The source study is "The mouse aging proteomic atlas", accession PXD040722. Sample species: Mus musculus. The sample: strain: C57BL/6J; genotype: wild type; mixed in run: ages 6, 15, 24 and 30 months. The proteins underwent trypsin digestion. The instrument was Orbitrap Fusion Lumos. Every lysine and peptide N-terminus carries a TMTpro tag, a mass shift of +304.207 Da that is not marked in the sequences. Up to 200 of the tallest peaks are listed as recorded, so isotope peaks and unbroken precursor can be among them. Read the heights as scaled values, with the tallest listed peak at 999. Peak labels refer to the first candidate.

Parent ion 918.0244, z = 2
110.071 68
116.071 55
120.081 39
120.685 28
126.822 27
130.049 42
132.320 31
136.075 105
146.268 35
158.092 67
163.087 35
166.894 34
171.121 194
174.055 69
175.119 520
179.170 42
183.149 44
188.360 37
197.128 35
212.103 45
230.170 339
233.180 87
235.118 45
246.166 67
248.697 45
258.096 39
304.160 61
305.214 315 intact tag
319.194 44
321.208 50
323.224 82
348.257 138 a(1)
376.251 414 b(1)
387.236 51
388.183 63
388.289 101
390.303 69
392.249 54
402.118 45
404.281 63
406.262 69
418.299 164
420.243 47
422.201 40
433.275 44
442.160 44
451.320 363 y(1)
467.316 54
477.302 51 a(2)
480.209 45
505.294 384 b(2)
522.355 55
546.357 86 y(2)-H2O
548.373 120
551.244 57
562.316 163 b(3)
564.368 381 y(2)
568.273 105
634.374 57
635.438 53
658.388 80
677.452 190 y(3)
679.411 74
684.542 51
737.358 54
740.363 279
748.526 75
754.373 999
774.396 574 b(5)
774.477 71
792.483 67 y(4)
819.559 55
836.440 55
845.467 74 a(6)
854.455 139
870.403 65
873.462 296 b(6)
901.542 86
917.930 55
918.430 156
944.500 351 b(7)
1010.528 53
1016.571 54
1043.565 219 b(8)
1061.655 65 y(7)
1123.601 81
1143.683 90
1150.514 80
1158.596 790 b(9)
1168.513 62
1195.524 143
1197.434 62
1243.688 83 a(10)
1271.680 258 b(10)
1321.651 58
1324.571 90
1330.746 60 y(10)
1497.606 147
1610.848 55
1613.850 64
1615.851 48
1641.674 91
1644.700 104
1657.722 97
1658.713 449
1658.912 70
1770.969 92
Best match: AEGPDVAVDLP(ox)K
Estimated probability: 90%
Alternatives: nothing close
PTMs: oxidation on P11
Formula: C69[13C]14H137N15[15N]4O26
Monoisotopic mass: 1834.0333 Da
Matched intensity: 40%
Protein match: AHNAK nucleoprotein (Ahnak, E9Q616)
Neutral mass: 1834.034 Da
Stretches of unproven order: P4-D5